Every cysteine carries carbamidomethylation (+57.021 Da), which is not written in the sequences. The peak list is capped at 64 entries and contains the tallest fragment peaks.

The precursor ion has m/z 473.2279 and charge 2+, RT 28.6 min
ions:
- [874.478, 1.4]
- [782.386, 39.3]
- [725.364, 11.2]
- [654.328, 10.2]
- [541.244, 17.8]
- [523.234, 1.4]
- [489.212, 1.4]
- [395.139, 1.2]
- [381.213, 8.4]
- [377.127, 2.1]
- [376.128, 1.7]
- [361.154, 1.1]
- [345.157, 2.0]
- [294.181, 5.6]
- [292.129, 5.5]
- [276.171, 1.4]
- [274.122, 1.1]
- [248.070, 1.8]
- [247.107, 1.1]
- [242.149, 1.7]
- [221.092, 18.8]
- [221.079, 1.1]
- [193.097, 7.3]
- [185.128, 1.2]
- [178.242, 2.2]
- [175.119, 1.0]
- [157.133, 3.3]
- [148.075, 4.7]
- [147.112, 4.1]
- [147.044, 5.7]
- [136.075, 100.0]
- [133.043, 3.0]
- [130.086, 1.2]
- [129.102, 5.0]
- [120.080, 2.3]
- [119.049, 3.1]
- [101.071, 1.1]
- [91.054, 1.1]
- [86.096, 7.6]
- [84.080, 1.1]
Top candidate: YGAICSFK (0.99)
Monoisotopic mass: 944.4426 Da; Explained intensity: 91%; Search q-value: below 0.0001
Fragment ions:
84.080	immonium K-NH3
86.096	immonium L/I
120.080	immonium F
129.102	y1-H2O
130.086	y1-NH3
133.043	immonium C(cam)
136.075	immonium Y
147.112	y1
157.133	AI-CO internal
185.128	AI internal
193.097	a2
221.092	b2
242.149	GAI internal
248.070	CS internal
274.122	b3-H2O
276.171	y2-H2O
292.129	b3
294.181	y2
345.157	AIC internal
361.154	ICS internal
377.127	CSF-H2O internal
381.213	y3
395.139	CSF internal
523.234	y4-H2O
541.244	y4
654.328	y5
725.364	y6
782.386	y7

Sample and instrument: Origin (species): Prevotella intermedia ATCC 25611 = DSM 20706. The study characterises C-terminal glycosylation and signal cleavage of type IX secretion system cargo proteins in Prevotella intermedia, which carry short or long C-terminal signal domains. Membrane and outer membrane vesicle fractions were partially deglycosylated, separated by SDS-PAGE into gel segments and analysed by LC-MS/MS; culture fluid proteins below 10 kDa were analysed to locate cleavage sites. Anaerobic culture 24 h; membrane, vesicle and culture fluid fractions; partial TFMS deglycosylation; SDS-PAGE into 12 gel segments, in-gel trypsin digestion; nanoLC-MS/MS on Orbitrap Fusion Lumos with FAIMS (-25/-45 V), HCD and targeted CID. The sample: strain: ATCC 25611; medium: brain-heart infusion and tryptic soy broth with hemin, vitamin K and cysteine; time: 24 h growth. enzyme=trypsin. Note that the instrument was Orbitrap Fusion Lumos.